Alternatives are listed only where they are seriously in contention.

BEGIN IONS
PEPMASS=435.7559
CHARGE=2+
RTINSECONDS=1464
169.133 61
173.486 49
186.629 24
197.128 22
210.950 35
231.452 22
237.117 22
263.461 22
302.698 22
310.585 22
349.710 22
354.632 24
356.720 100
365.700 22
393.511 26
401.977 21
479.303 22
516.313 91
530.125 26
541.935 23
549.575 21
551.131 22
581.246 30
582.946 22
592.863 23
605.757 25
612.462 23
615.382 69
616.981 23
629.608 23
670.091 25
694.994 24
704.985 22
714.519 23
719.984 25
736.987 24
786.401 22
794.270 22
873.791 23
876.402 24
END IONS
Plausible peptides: {"SAPVAVQAK": "90%"}
PTMs: none; Elemental formula: C38H67N11O12; Error: +0.2 ppm; Intensity explained: 22%; Species: Chlamydomonas reinhardtii; Stretches of unproven order: S1-A2, A5-K9
Marked peaks: y7++ 356.720; y5 516.313; y6 615.382

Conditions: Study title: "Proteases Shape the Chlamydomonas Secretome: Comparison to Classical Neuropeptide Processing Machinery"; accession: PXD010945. The sample material stems from Chlamydomonas reinhardtii. The sample: material: soluble secretome of mating gametes; extract: SDS-PAGE gel slice, tryptic digest. Enzyme: trypsin. The instrument was Orbitrap Fusion.